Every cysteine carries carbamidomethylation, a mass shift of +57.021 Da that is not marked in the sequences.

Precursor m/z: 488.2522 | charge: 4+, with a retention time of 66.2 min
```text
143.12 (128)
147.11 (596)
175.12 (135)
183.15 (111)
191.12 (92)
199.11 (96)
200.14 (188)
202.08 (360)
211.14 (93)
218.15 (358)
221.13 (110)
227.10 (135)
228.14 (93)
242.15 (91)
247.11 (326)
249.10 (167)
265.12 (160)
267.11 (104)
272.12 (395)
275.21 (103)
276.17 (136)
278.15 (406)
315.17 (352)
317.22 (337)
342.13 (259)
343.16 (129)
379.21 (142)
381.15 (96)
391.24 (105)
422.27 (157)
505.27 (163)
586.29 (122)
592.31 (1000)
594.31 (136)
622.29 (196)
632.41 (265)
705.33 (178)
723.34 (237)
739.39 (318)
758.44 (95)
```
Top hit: EYVAKEEQPEDPLFKK (prob. 90%)
Modifications: none
Elemental formula: C89H136N20O29
Bonds covered: 4 of 15
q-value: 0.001
Source protein: Dehydrogenase/reductase SDR family member 1 (Dhrs1, F7F1T8)
Location: 203-218
Taxon: Rattus norvegicus
Residues whose order the peaks leave open: E1-D11, P12-L13
What each peak is:
```text
143.12 (128) ?
147.11 (596) y1
175.12 (135) ?
183.15 (111) ?
191.12 (92) ?
199.11 (96) ?
200.14 (188) ?
202.08 (360) ?
211.14 (93) ?
218.15 (358) ?
221.13 (110) ?
227.10 (135) ?
228.14 (93) ?
242.15 (91) ?
247.11 (326) ?
249.10 (167) ?
265.12 (160) a2
267.11 (104) ?
272.12 (395) ?
275.21 (103) y2
276.17 (136) ?
278.15 (406) ?
315.17 (352) ?
317.22 (337) ?
342.13 (259) ?
343.16 (129) ?
379.21 (142) ?
381.15 (96) ?
391.24 (105) ?
422.27 (157) y3
505.27 (163) ?
586.29 (122) ?
592.31 (1000) ?
594.31 (136) ?
622.29 (196) ?
632.41 (265) y5
705.33 (178) ?
723.34 (237) ?
739.39 (318) ?
758.44 (95) ?
```
Apparently also in the isolation window: LQHENTFSNIMK, charge 3, m/z 487.91; its peaks: 242.15 -> b2 | 278.15 -> y2 | 379.21 -> b3 | 391.24 -> y3 | 592.31 -> y5 | 622.29 -> b5 | 723.34 -> b6 | 739.39 -> y6

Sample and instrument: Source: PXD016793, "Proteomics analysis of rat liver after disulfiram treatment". The specimen is from Rattus norvegicus. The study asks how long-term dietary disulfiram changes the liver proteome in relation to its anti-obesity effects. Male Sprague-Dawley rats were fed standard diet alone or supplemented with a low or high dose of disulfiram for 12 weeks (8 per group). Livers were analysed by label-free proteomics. Experimental condition: strain: Sprague-Dawley; material: liver; treatment: disulfiram; dose: 100 mg/kg body weight; medium: standard diet; time: 12 weeks. The proteins were cleaved with trypsin. Spectra were recorded on Q Exactive using HCD fragmentation.